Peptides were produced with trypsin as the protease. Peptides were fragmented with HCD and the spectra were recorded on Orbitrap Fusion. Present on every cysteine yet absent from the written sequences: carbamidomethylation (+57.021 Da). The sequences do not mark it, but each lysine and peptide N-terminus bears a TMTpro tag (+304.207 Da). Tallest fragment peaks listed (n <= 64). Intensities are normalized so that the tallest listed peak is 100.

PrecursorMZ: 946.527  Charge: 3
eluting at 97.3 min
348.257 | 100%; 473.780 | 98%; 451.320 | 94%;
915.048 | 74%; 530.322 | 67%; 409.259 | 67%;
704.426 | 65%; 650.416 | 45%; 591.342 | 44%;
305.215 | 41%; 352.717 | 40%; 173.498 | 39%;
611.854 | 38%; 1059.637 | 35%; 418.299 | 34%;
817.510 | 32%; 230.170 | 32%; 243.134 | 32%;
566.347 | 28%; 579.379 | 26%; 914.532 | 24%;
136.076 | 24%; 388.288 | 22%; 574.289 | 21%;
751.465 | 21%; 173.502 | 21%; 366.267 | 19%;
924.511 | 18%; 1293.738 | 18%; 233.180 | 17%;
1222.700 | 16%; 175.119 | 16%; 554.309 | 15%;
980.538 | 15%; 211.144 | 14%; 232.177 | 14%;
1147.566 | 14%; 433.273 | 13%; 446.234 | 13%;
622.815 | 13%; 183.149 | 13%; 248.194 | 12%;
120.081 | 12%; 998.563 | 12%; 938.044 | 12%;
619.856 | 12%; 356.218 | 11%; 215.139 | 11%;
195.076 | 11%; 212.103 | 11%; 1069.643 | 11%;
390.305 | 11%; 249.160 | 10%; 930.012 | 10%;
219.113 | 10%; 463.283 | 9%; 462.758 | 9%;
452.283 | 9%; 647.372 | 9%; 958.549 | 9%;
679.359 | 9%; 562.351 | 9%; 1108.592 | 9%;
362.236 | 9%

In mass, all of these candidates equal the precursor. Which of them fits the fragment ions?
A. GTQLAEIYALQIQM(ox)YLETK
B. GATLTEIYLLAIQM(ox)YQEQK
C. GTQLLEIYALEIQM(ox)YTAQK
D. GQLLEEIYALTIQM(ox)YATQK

Result: C, GTQLLEIYALEIQM(ox)YTAQK. Number of matched b and y ions: 5 for A, 5 for B, 13 for C and 5 for D.

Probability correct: 99%
What each peak is:
451.32	y1
579.38	y2
650.42	y3
751.47	y4
914.53	y5
362.24	b1
463.28	b2
591.34	b3
704.43	b4
817.51	b5
1059.64	b7
1222.70	b8
1293.74	b9
562.35	y2-NH3
356.22	int(LLE)
136.08	immonium Y
305.22	whole tag